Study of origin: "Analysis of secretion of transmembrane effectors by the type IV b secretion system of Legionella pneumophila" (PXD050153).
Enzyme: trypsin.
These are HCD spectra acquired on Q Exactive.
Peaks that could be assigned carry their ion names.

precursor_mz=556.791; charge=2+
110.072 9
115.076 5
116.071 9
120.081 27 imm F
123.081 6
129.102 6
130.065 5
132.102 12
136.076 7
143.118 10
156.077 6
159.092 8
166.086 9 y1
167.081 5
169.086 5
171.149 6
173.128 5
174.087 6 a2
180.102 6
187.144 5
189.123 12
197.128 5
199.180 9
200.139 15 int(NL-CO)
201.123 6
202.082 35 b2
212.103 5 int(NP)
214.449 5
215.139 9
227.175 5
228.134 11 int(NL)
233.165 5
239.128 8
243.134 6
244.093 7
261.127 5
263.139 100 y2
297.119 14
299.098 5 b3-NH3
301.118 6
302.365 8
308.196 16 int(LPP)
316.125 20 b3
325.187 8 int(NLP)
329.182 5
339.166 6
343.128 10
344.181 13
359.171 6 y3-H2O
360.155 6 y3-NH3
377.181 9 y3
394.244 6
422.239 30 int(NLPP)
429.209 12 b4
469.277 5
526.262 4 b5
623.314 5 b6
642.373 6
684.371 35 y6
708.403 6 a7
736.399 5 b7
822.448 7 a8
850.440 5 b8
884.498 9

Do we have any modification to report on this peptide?
No, nothing to report.

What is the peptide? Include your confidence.
NSNLPPINPF
Posterior probability: 0.99

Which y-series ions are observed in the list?
y1, y2, y3 and y6.

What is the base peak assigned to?
m/z 263.139, ion y2, the last 2 residues (PF), charge 1+.